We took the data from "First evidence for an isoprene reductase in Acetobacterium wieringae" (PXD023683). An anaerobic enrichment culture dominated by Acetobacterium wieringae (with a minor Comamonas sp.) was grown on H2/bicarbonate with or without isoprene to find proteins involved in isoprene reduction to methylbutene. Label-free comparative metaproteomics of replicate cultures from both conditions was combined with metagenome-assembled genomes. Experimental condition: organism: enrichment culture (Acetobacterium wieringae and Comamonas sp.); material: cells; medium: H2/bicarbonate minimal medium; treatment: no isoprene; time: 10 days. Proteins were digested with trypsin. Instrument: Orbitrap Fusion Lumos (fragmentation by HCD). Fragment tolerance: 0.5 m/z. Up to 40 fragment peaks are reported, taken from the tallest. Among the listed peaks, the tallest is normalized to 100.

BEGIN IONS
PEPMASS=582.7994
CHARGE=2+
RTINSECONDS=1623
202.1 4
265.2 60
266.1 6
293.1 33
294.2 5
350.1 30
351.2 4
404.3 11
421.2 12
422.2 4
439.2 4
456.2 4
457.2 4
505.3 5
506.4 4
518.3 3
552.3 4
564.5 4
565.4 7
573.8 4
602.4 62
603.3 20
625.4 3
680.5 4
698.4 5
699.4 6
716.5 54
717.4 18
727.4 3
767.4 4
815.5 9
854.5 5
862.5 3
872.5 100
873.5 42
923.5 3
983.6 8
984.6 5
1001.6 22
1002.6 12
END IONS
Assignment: YEGVNPTGSIK (99%)
Formula: C51H81N13O18
Mass error: +1.7 ppm
Matched intensity: 86%
Backbone bonds with an ion: 7 of 10
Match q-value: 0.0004
Neutral mass: 1163.584 Da
Residues whose order the peaks leave open: G8-K11
Fragment matches: y_9 (872.5); y_6 (602.4); a_2 (265.2); y_7 (716.5); y_9 13C (873.5); b_2 (293.1); b_3 (350.1); y_10 (1001.6); y_6 13C (603.3); y_7 13C (717.4); y_10 13C (1002.6); a_4 (421.2); y_4 (404.3); y_8 (815.5); y_10-H2O (983.6); y_7-NH3 (699.4); y_7-H2O (698.4); y_5 (505.3); y_9-H2O (854.5); b_3 13C (351.2)